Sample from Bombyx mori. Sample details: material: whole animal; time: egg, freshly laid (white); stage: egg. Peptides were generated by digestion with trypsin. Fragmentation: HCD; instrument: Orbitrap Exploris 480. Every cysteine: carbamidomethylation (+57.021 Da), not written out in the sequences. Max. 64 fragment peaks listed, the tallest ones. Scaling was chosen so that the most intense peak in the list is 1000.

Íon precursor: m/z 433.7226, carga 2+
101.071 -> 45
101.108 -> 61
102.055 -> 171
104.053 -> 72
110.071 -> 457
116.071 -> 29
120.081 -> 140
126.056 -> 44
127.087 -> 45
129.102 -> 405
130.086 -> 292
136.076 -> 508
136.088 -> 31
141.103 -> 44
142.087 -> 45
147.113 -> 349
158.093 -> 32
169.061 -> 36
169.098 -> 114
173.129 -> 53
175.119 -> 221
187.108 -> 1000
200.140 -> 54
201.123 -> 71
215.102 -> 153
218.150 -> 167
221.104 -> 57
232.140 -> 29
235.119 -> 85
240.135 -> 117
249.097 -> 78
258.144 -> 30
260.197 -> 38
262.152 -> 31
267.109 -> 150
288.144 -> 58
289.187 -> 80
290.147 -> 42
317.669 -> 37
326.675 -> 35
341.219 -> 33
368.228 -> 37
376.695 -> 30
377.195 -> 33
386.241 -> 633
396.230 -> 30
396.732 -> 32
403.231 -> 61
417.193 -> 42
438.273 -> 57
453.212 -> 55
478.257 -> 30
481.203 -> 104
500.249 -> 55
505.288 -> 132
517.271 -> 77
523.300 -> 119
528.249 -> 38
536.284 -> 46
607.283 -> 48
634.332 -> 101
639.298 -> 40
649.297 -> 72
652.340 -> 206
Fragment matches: 187.108: a2, 386.241: y4, 110.071: immonium H, 129.102: y1-H2O, 147.113: y1, 130.086: y1-NH3, 652.340: y6, 102.055: immonium E, 218.150: y2, 215.102: b2, 267.109: internal EH, 523.300: y5, 240.135: internal PAA, 169.098: internal PA, 481.203: b4, 634.332: y6-H2O, 235.119: internal HP, 289.187: y3, 249.097: internal EH-H2O, 649.297: b6, 201.123: y2-NH3, 101.108: immonium K, 453.212: a4, 200.140: y2-H2O, 141.103: internal PA-CO, 368.228: y4-H2O, 317.669: y6-H2O++, 326.675: y6++, 377.195: internal HPAA, 262.152: y5++
Candidates, best first:
1. DVEHPAAK [secure, 99%]
Chemical formula: C37H59N11O13
Monoisotopic mass: 865.4294 Da
Error: +1.5 ppm
Intensity explained: 70%
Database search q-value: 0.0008
Organism: Bombyx mori
Observed mass: 865.431 Da
Residues whose order the peaks leave open: D1-V2